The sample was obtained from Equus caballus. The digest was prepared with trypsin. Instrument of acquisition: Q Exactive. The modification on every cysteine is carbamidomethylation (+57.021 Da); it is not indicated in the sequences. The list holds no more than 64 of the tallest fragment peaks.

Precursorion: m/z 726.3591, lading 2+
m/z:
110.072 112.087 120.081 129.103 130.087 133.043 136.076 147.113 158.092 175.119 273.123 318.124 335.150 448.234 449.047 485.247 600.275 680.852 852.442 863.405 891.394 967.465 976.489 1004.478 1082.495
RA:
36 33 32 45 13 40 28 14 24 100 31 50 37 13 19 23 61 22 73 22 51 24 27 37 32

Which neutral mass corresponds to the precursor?
The value is 1450.704 Da, the product of (m/z − 1.00728) and 2.

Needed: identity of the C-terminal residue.
That is arginine (R).

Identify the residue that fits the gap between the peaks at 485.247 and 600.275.
With a residue mass of 115.027, aspartate (D) matches the gap of 115.028.

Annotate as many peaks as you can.
mz,ion
175.12,y1 +R
335.15,y2 +C
448.23,y3 +L
852.44,y6 +YQL
967.47,y7 +D
1082.50,y8 +D
485.25,b4
600.28,b5 +D
891.39,b7 +YQ
1004.48,b8 +L
158.09,y1-17
318.12,y2-17
863.41,a7
976.49,a8
112.09,imm(R-17)
133.04,imm(C(cam))
136.08,imm(Y)

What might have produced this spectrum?
1. VNRDDYQLLCR | 0.99

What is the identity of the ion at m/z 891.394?
The identity of the m/z 891.394 peak is b7: the first 7 residues (VNRDDYQ), charge 1+.

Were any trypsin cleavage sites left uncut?
After R3; 1 in total.

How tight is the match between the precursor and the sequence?
The calculated m/z comes out at 726.3566, for an error of +3.4 ppm.

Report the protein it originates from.
Transferrin (TF, F6PKE1), residues 193 to 203.